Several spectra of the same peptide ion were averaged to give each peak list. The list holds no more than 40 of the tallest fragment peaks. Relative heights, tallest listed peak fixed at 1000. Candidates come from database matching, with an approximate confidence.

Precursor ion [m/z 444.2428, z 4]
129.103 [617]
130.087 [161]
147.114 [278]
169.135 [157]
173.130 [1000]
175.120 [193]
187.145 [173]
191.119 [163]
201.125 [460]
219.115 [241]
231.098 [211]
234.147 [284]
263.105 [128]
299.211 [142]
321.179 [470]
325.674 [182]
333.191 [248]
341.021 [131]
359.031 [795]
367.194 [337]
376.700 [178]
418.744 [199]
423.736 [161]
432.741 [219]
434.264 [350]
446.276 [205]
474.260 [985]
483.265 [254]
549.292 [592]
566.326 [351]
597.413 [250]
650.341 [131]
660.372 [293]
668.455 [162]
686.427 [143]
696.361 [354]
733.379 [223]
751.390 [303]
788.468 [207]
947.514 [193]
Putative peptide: LGRHDATITLFDLSSK - confident, 99%
Modified residues: none | Chemical formula: C78H128N22O25 | Calculated monoisotopic mass: 1772.9421 Da | Explained intensity: 63% | Backbone bonds with an ion: 10 of 15 | Species: Escherichia coli | Stretches of unproven order: L1-A6
Assignments: 147.114 y1 | 234.147 y2 | 321.179 y3 | 434.264 y4 | 549.292 y5 | 696.361 y6 | 650.341 b6 | 325.674 b6++ | 751.390 b7 | 432.741 b8++ | 483.265 b9++ | 129.103 y1-H2O | 130.087 y1-NH3 | 733.379 b7-H2O | 367.194 b7-H2O++ | 423.736 b8-H2O++ | 947.514 b9-H2O | 474.260 b9-H2O++ | 173.130 internal LS-CO | 201.125 internal LS | 263.105 internal FD

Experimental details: The sample was obtained from Escherichia coli. Fragmentation: HCD.